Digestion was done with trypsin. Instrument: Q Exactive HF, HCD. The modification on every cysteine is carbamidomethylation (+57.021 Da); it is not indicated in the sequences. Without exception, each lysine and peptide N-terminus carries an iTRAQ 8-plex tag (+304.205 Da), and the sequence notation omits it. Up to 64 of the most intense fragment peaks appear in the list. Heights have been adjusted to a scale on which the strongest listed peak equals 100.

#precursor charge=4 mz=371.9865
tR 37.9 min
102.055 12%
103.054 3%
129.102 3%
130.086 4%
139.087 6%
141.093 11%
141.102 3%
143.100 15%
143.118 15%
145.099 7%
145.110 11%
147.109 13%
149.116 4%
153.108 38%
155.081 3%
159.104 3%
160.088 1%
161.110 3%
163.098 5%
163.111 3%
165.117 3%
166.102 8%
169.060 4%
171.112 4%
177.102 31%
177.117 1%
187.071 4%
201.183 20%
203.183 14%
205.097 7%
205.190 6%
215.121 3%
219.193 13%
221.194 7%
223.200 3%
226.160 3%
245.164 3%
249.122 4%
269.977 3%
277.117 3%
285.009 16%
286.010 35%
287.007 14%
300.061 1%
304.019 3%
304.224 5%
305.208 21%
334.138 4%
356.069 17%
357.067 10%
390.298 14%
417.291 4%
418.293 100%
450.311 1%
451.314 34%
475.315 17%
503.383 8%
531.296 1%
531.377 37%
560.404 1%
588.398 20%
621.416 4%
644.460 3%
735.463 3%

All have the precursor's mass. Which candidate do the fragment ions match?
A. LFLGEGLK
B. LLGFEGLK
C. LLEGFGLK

Final answer: B, LLGFEGLK.

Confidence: almost certain
Labelled peaks: imm. E 102.06 | y1++ 226.16 | tag ion 305.21 | int GFE 334.14 | a1 390.30 | b1 418.29 | y1 451.31 | a2 503.38 | b2 531.38 | a3 560.40 | b3 588.40 | y3 621.42 | b4 735.46